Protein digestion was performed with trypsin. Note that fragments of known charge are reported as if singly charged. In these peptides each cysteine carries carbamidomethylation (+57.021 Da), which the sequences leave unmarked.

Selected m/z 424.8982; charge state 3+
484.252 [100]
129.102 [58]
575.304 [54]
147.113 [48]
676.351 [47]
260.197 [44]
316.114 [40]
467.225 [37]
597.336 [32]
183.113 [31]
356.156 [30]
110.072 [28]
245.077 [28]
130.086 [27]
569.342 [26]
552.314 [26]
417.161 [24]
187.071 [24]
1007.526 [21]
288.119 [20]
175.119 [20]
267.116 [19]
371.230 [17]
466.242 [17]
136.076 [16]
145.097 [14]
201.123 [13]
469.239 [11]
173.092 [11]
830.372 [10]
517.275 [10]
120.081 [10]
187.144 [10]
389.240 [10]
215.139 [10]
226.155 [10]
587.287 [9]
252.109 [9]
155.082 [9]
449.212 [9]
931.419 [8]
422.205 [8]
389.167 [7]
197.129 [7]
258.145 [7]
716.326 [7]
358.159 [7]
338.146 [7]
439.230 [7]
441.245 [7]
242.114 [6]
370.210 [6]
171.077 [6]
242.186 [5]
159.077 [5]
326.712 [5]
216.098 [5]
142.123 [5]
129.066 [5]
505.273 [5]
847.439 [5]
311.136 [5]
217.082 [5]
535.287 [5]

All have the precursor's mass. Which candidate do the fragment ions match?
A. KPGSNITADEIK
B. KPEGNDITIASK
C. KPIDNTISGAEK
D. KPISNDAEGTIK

Option A.

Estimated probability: 0.99
Fragment annotation: 484.252 (b5) | 129.102 (y1-H2O) | 575.304 (y5) | 147.113 (y1) | 676.351 (y6) | 260.197 (y2) | 316.114 (ADE internal) | 467.225 (b5-NH3) | 597.336 (b6) | 356.156 (PGSN internal) | 130.086 (y1-NH3) | 569.342 (a6) | 417.161 (TADE internal) | 288.119 (TAD internal) | 371.230 (y3-H2O) | 466.242 (b5-H2O) | 469.239 (PGSNI internal) | 389.240 (y3) | 226.155 (b2) | 358.159 (DEI internal) | 242.114 (PGS internal) | 370.210 (b4) | 242.186 (y2-H2O)